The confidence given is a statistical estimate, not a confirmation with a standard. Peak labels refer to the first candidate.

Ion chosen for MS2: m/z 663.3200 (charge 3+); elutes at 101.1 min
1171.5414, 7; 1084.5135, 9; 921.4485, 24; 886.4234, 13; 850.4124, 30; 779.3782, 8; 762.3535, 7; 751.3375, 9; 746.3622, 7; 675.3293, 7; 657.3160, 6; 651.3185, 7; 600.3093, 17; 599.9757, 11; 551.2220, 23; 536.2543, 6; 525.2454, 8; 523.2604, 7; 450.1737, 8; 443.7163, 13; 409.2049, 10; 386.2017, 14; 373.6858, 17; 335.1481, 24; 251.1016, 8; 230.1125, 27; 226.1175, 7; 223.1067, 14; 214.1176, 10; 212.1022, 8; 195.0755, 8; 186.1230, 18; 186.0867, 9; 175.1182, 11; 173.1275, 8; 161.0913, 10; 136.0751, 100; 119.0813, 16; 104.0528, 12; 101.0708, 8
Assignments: 161.0913 is y2 +AA | 386.2017 is y4 +PQ | 523.2604 is y5 +H | 651.3185 is y6 +Q | 779.3782 is y7 +Q | 850.4124 is y8 +A | 921.4485 is y9 +A | 1084.5135 is y10 +Y | 1171.5414 is y11 +S | 657.3160 is y13^2 +AA | 230.1125 is b2 +TQ | 675.3293 is b7 | 746.3622 is b8 +A | 762.3535 is y7-NH3 | 212.1022 is b2-H2O | 886.4234 is b10-H2O | 223.1067 is internal SY-CO | 226.1175 is internal PQ | 251.1016 is internal SY | 101.0708 is immonium Q | 136.0751 is immonium Y
Peptide call: TQSSASLAASYAAQQHPQAA [0.99]
Calculated monoisotopic mass: 1986.9395 Da; Intensity explained: 58%; Organism: Homo sapiens; Order not shown by the fragments: T1-Q2, S3-L7, P17-Q18

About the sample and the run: The sample derives from Homo sapiens. Sample conditions: strain: K562; material: nuclei; treatment: UV crosslinking; dose: 0.4 J/cm2 UVC; extract: serial poly(A) RNA interactome capture; method: nanoLC-MS/MS Q Exactive Plus, data-dependent; fraction: strong anion exchange pH 11. Fragmented by HCD.